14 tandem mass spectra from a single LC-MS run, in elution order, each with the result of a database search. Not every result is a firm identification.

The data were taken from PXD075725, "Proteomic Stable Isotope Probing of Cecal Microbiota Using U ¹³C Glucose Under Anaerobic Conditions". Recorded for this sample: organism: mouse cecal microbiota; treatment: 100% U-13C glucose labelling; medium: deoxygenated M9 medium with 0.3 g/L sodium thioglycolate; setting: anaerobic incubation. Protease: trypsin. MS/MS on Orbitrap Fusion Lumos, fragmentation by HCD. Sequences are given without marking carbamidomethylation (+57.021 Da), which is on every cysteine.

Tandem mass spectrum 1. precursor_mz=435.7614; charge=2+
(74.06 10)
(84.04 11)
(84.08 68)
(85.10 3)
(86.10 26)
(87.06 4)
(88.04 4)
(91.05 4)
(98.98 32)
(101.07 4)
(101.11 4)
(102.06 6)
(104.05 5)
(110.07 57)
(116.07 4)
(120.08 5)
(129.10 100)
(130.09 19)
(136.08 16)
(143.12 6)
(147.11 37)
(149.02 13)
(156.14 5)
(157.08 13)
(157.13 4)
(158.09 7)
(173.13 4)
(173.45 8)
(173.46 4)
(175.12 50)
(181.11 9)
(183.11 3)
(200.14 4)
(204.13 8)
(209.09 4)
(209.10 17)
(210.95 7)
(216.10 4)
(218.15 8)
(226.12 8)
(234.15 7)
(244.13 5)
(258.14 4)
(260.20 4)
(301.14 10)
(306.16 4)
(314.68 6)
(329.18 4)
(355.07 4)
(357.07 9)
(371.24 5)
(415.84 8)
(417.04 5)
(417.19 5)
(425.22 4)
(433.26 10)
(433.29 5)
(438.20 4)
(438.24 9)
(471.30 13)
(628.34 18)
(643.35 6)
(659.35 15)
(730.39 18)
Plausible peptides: unassigned

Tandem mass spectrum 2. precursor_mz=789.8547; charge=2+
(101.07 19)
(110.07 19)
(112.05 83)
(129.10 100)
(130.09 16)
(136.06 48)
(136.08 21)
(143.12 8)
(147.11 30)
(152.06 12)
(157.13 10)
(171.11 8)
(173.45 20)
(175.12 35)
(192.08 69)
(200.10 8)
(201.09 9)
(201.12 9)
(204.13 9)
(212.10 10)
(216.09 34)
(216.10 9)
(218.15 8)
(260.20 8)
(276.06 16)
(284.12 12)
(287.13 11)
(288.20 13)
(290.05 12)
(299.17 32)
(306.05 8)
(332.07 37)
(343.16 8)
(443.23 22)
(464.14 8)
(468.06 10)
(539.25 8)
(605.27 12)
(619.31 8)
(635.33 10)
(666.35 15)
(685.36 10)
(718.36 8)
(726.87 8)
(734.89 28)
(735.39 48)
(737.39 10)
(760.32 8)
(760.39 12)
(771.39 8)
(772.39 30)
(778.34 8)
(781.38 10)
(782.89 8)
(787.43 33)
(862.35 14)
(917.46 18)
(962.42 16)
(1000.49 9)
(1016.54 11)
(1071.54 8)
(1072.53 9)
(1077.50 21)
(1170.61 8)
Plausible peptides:
1. KVYPNDPCPCGSGK [0.65]
2. other [0.35]
Ions assigned:
ion	m/z
y1-H2O	129.10
y1-NH3	130.09
Imm-Y	136.08
y1	147.11
y2	204.13
y6	605.27
y8	862.35

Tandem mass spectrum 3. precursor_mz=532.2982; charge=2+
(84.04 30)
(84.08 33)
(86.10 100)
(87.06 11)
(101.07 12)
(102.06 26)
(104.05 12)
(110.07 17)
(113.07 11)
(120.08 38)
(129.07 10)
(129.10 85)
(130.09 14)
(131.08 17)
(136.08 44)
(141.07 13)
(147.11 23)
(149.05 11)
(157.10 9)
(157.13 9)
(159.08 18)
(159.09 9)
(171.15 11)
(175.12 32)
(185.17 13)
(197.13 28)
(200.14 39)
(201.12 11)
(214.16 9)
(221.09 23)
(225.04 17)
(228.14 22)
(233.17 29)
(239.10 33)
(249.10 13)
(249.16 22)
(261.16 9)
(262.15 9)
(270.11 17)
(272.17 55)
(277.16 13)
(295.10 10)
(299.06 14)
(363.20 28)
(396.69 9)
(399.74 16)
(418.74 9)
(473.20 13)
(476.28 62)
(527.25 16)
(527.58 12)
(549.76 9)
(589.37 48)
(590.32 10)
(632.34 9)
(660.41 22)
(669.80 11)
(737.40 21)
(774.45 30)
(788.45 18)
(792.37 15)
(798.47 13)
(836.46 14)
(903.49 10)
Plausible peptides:
1. KAYILADNR [0.20]
2. KAYIIADNR [0.20]
3. other [0.60]
Ions assigned for the leading candidate:
ion	m/z
Imm-K-NH3	84.08
Imm-L/I	86.10
Imm-N	87.06
Imm-Y	136.08
y1	175.12
b2	200.14
b3	363.20
b4	476.28
b5	589.37
b6	660.41

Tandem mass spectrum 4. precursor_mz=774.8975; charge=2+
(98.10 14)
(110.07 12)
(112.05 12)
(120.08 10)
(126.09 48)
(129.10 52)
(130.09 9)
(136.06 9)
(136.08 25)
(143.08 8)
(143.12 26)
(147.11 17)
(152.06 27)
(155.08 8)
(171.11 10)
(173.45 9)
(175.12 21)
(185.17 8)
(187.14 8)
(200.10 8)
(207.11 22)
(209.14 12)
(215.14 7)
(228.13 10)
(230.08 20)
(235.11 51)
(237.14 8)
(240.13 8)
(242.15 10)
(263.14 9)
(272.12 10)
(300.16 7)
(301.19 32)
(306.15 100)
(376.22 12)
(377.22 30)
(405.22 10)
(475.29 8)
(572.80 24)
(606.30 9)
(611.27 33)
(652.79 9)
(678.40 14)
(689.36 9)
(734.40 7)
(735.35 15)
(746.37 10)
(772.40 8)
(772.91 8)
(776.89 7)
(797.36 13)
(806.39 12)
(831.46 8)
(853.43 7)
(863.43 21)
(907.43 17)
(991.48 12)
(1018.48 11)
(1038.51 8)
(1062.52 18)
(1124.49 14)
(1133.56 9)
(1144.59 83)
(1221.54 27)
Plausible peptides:
1. YAAVPSEVAADEAKK [0.85]
2. other [0.15]
Ions assigned:
ion	m/z
y1-H2O	129.10
y1-NH3	130.09
Imm-Y	136.08
y1	147.11
a2	207.11
b2	235.11
int AAV	242.15
int EVA	300.16
b3	306.15
a4	377.22
b4	405.22
y4	475.29
y11++	572.80
y8	831.46
y11	1144.59

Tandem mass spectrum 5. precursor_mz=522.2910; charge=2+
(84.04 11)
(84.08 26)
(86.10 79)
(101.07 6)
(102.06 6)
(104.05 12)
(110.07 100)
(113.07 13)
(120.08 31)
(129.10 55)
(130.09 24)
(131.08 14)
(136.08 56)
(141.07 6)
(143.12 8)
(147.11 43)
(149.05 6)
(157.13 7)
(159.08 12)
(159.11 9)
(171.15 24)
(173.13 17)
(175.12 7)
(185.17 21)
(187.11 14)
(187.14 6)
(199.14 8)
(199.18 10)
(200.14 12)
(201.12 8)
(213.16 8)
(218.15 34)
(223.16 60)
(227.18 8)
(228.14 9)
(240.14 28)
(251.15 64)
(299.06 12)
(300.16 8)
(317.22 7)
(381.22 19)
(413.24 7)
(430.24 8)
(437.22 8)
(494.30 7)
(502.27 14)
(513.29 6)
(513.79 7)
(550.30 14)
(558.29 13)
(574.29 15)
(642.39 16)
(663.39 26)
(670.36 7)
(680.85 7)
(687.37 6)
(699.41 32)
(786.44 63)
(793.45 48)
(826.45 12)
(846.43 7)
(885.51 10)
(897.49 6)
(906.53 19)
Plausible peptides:
1. GTVSGPLDVAK [0.99]
Ions assigned:
ion	m/z
Imm-K-NH3	84.08
Imm-L/I	86.10
y1-H2O	129.10
y1-NH3	130.09
a2	131.08
b2-H2O	141.07
y1	147.11
b2	159.08
y2-H2O	200.14
y2-NH3	201.12
y2	218.15
b3-H2O	240.14
y3	317.22
prec-H2O++	513.29
prec-H2O++ isotope	513.79
y6	642.39
y7	699.41
y8	786.44
y9	885.51

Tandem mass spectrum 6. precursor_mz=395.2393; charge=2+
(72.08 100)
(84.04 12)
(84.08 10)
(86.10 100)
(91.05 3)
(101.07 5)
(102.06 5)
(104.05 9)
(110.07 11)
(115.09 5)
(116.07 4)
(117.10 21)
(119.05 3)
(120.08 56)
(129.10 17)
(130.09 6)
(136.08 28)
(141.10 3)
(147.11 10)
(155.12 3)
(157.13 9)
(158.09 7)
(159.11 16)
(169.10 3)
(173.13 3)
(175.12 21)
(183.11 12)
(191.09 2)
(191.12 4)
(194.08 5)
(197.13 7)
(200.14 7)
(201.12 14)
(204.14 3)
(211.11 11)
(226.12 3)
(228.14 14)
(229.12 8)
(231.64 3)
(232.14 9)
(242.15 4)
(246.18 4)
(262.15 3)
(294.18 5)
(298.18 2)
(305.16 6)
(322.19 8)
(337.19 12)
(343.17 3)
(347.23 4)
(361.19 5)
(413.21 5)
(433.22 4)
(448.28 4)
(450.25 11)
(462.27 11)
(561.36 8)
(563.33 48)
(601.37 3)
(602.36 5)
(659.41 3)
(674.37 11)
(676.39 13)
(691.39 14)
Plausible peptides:
1. IDLTTVK [0.95]
Ions assigned:
ion	m/z
Imm-V	72.08
Imm-K-NH3	84.08
Imm-L/I	86.10
y1-H2O	129.10
y1-NH3	130.09
y1	147.11
a2	201.12
b2-H2O	211.11
b2	229.12
y2	246.18
y3	347.23
y4	448.28
y5	561.36
y6	676.39

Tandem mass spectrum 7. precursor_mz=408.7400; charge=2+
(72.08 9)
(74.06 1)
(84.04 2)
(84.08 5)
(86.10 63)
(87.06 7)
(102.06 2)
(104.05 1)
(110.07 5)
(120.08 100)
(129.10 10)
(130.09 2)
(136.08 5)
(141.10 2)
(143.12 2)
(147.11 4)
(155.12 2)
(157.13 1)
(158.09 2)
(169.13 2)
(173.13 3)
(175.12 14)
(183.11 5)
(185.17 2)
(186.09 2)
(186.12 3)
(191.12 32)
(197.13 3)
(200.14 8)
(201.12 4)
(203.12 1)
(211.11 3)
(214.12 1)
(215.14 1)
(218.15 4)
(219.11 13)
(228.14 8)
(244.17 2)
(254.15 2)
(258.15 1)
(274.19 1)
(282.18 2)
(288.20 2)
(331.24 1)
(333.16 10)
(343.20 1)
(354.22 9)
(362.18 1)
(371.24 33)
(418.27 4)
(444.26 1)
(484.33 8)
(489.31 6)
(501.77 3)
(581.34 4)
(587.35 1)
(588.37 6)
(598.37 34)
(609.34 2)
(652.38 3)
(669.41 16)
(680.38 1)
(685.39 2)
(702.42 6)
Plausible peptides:
1. FANIPVR [0.95]
Ions assigned:
ion	m/z
Imm-V	72.08
Imm-L/I	86.10
Imm-N	87.06
Imm-F	120.08
y1-NH3	158.09
int PV-CO	169.13
y1	175.12
int AN	186.09
a2	191.12
int PV	197.13
int NI-CO	200.14
b2	219.11
int NI	228.14
y2	274.19
b3	333.16
y3-NH3	354.22
y3	371.24
y4	484.33
y5-NH3	581.34
y5	598.37
y6-NH3	652.38
y6	669.41

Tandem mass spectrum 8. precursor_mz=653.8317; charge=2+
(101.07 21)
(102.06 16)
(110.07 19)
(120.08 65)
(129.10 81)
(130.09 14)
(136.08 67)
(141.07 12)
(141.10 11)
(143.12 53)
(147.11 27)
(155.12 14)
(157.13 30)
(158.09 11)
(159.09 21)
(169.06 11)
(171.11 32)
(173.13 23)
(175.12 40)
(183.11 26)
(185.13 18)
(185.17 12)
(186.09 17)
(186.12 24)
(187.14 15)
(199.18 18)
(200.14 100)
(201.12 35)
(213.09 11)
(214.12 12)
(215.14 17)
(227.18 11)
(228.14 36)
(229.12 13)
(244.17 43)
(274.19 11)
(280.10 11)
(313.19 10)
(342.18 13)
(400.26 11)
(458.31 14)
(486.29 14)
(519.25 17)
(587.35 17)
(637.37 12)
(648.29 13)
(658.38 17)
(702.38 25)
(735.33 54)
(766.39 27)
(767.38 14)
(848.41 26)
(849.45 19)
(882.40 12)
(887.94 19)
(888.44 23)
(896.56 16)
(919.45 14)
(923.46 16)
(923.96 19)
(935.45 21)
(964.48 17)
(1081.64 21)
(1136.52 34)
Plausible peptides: not identified
Some peaks fit a peptide that may have been co-isolated: VAGDDFDEALVR, 2+, precursor 653.82. Ions: b2 171.11, y1 175.12, b3 228.14, y2 274.19, y4 458.31, y5 587.35, y6 702.38, y7 849.45, y8 964.48, y10 1136.52

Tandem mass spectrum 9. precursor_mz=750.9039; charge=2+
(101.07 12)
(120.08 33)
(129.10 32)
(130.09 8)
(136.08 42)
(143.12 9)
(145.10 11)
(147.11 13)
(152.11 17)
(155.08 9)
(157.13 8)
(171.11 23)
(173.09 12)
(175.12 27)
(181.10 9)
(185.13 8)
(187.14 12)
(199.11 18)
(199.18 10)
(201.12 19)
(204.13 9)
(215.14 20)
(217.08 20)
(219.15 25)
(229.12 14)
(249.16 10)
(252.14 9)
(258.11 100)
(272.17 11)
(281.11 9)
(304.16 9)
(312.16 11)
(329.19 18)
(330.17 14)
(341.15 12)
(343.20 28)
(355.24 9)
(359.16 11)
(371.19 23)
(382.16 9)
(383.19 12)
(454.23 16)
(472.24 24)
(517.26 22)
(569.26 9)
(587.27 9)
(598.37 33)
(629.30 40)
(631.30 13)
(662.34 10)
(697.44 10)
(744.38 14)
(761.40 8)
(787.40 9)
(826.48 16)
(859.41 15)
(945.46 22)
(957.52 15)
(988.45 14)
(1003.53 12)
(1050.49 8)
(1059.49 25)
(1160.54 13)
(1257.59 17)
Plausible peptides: not identified

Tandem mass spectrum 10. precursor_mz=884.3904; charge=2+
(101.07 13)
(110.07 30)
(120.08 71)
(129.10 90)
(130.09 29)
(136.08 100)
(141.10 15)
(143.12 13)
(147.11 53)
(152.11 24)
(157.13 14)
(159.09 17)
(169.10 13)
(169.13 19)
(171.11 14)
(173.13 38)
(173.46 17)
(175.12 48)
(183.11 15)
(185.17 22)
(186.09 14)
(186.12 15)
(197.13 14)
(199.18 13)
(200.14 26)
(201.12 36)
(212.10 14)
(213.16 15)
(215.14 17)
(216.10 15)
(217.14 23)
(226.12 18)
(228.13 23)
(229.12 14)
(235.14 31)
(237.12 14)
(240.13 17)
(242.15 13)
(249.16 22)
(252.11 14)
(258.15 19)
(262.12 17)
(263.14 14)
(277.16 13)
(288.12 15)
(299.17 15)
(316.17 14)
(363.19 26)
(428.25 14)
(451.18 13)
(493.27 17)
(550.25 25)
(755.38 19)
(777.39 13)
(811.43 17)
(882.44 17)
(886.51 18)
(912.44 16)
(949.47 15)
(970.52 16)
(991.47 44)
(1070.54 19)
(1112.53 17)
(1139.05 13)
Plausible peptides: no confident match

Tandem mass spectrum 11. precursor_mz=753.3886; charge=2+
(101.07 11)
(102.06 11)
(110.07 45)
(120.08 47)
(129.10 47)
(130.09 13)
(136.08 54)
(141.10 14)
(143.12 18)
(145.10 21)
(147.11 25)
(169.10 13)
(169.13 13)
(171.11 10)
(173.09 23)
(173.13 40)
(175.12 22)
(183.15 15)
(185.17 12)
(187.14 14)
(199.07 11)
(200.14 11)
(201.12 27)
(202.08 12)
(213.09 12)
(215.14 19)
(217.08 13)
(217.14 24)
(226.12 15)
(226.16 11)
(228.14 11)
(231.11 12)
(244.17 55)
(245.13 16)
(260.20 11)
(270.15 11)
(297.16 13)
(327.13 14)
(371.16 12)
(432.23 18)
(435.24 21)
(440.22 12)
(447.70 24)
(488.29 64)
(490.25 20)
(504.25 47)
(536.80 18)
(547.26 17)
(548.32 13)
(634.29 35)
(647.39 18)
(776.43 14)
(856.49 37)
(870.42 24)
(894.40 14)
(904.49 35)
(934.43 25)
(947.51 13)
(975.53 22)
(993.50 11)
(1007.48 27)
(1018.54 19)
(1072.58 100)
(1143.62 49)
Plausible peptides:
1. TAESVAMQSIPMIK [0.90]
Ions assigned:
ion	m/z
Imm-Q	101.07
Imm-E	102.06
y1-H2O	129.10
y1-NH3	130.09
a2	145.10
y1	147.11
b2	173.09
y2	260.20
b4-H2O	371.16
y4	488.29
y8	947.51
y9	1018.54

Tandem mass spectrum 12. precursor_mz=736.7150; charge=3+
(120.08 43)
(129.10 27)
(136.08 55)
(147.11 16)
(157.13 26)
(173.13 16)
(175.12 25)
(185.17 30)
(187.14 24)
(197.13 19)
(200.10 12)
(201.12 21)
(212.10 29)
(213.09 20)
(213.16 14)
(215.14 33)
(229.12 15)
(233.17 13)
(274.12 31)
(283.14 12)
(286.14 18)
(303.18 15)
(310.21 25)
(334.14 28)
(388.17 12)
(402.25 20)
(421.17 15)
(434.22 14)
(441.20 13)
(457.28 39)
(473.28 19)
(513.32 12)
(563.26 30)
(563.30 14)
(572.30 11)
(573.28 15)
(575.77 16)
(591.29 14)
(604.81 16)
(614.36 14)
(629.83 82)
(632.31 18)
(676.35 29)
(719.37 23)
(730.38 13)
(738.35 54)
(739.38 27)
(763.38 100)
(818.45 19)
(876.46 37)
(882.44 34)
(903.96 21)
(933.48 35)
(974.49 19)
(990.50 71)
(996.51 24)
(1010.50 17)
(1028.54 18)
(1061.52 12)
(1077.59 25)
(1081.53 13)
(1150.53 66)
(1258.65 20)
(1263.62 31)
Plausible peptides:
1. ALNSVDKAATGVAQYFDPNVK [0.90]
Ions assigned:
ion	m/z
Imm-F	120.08
y1-H2O	129.10
Imm-Y	136.08
y1	147.11
a2	157.13
y4	457.28
y5	572.30
y6	719.37
y7	882.44
y8	1010.50
b11	1028.54
y9	1081.53

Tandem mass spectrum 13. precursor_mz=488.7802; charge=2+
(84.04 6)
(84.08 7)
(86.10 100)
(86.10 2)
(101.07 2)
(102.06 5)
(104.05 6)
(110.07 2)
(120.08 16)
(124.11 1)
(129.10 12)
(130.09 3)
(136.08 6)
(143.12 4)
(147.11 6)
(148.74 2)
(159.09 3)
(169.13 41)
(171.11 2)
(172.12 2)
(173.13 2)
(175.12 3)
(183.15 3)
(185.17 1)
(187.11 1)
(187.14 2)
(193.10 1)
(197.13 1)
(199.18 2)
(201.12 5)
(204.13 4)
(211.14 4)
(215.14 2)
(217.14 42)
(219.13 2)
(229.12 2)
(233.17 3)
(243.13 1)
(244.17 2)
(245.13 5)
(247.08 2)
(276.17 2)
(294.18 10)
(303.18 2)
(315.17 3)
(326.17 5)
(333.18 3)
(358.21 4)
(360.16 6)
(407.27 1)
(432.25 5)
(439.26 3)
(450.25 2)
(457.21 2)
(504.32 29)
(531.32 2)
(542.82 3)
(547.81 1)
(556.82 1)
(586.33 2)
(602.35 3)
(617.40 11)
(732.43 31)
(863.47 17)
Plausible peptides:
1. IMDLPLFK [0.98]
Ions assigned:
ion	m/z
Imm-K-NH3	84.08
Imm-L/I	86.10
Imm-M	104.05
Imm-F	120.08
y1-H2O	129.10
y1-NH3	130.09
y1	147.11
int LP-CO	183.15
int DL-CO	201.12
int LP	211.14
a2	217.14
int DL	229.12
b2	245.13
int MD	247.08
y2-H2O	276.17
y2	294.18
int DLP	326.17
int PLF	358.21
b3	360.16
y3	407.27
int DLPL	439.26
int MDLP	457.21
y4	504.32
y5	617.40
y6	732.43
y7	863.47

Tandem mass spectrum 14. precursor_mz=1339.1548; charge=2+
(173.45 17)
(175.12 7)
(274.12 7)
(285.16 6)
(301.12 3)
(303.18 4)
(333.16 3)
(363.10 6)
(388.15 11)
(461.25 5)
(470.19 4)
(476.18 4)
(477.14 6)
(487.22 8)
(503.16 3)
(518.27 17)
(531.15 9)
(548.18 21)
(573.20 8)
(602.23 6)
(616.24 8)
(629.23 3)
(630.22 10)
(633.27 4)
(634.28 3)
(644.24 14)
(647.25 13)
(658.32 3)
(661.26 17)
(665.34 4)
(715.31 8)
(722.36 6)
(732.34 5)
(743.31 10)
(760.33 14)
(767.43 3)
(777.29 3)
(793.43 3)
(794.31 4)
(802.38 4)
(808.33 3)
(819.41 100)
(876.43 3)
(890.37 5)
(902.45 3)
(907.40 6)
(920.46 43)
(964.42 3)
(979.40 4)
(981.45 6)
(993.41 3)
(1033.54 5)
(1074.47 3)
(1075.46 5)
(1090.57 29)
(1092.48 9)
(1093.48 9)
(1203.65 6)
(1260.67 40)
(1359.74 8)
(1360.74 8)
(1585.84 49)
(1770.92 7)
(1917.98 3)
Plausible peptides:
1. IASDNATFAQPECGLGIIPGFGGTQR [0.80]
2. other [0.20]
Ions assigned:
ion	m/z
y1	175.12
int DNA	301.12
y2	303.18
int ASDN	388.15
y4	461.25
y5	518.27
y6	665.34
y7	722.36
y8	819.41
y18-H2O++	920.46